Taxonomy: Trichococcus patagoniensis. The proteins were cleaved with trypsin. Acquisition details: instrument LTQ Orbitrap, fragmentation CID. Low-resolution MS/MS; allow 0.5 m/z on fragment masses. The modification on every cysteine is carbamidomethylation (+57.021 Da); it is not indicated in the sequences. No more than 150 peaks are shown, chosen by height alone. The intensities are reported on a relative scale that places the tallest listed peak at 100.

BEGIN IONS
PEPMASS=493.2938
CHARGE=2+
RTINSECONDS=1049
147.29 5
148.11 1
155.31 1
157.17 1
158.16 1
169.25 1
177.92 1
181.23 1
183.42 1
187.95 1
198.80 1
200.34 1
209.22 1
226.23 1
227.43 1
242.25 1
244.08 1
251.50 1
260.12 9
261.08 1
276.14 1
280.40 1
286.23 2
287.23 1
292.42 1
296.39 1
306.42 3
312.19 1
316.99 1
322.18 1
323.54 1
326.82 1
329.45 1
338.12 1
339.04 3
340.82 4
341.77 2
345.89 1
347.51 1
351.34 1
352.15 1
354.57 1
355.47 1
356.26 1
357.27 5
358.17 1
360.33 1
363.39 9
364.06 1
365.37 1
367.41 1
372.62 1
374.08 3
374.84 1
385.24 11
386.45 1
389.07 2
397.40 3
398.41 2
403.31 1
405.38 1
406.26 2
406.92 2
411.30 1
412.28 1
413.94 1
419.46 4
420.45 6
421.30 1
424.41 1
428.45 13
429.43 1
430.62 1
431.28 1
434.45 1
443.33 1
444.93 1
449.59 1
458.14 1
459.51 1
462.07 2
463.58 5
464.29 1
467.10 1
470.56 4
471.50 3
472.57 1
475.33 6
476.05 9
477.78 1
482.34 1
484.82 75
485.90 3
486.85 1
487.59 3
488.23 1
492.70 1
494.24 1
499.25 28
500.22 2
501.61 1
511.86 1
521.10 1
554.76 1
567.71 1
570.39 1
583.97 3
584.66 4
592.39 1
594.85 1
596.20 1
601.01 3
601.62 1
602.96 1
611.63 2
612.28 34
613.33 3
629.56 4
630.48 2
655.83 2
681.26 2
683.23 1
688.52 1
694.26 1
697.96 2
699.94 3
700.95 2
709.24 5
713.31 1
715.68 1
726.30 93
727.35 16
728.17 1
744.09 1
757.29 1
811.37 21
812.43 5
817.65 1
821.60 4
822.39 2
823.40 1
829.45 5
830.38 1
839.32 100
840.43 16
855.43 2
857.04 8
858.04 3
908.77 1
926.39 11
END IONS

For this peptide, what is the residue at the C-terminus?
It is lysine (K).

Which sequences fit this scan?
REVNLNIK - 0.99

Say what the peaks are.
839.32 b7, 726.30 b6, 612.28 b5, 499.25 b4, 811.37 y7-H2O or a7, 840.43 b7 iso1, 727.35 b6 iso1, 385.24 b3, 260.12 y2, 829.45 y7, 709.24 b6-NH3, 374.08 y3, 613.33 b5 iso1, 500.22 b4 iso1, 830.38 y7 iso1

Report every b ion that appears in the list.
b3, b4, b5, b6 and b7.

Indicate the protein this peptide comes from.
Small ribosomal subunit protein uS13 (rpsM, A0A2T5IP93), residues 71 to 78.

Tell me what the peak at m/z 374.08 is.
m/z 374.08: y3, the last 3 residues (NIK), charge 1+.

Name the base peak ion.
Ion b7 is the peak at m/z 839.32: the first 7 residues (REVNLNI), charge 1+.